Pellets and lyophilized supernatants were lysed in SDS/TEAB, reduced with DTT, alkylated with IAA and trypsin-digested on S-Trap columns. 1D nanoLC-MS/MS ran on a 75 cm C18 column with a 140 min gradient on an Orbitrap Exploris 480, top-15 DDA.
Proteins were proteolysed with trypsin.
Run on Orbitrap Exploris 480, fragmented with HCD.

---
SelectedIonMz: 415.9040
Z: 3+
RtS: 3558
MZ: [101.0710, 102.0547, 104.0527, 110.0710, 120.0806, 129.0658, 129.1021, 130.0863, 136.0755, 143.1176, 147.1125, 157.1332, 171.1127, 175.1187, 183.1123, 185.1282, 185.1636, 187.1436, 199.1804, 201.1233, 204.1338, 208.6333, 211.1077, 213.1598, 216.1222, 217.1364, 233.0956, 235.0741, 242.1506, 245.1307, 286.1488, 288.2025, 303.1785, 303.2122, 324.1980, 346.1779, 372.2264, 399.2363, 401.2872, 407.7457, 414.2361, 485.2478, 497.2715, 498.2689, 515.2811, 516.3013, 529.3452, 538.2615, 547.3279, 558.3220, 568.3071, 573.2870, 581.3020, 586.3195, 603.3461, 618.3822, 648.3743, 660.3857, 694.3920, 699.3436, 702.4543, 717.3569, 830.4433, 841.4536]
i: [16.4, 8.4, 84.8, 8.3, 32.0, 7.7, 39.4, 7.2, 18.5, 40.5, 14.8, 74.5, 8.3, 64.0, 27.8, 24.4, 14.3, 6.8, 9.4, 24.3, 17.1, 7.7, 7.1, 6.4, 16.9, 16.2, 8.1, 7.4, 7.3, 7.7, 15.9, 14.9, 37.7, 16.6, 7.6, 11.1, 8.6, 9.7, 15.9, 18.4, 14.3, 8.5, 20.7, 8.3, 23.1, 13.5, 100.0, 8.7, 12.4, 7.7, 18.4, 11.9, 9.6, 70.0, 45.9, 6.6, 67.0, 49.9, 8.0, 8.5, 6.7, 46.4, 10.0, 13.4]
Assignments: y1 175.1187 | y2 303.1785 | y3^2 208.6333 | y4 529.3452 | y5 660.3857 | b4 414.2361 | b5 515.2811 | b6 586.3195 | b7 717.3569 | b8 830.4433 | y2-NH3 286.1488 | y3-NH3 399.2363 | b5-H2O 497.2715 | b6-H2O 568.3071 | b7-H2O 699.3436 | a6 558.3220 | GL-CO internal 143.1176 | GL internal 171.1127 | ML-CO internal 217.1364 | LQ internal 242.1506 | ML internal 245.1307 | immonium Q 101.0710 | immonium M 104.0527
Candidates:
1. KGLDTAMLLQR [almost certain]
Chemical formula: C53H96N16O16S
Explained intensity: 50%
Backbone bonds with an ion: 7 of 10
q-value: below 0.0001
Neutral mass: 1244.690 Da